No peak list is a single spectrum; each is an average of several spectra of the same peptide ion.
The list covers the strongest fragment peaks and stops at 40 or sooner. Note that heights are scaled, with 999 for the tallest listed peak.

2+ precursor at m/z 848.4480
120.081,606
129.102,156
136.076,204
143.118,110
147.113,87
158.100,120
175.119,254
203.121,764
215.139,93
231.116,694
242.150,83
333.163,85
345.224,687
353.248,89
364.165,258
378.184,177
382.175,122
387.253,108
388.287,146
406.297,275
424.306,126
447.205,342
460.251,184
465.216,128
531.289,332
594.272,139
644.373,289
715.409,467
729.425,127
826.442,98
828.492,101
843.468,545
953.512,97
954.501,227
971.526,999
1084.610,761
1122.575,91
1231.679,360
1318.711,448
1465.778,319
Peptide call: MVFSFIQQALADGLR
ID confidence: high
PTMs: none; Calculated monoisotopic mass: 1694.8814 Da; Cleavages seen: 12 of 14; Protein: Probable DNA endonuclease SmrA (smrA, P76053); Protein positions: 101-115
Peak identities: imm(F) = 120.081 | y1 = 175.119 | a2 = 203.121 | b2 = 231.116 | internal IQ = 242.150 | y3 = 345.224 | internal FSF-18 = 364.165 | b3 = 378.184 | internal FSF = 382.175 | b4-18 = 447.205 | y4 = 460.251 | b4 = 465.216 | y5 = 531.289 | b5-18 = 594.272 | y6 = 644.373 | y7 = 715.409 | y8-17 = 826.442 | y8 = 843.468 | y9-18 = 953.512 | y9-17 = 954.501 | y9 = 971.526 | y10 = 1084.610 | y11 = 1231.679 | y12 = 1318.711 | y13 = 1465.778

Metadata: The sample was prepared from Escherichia coli. Fragmentation mode: HCD.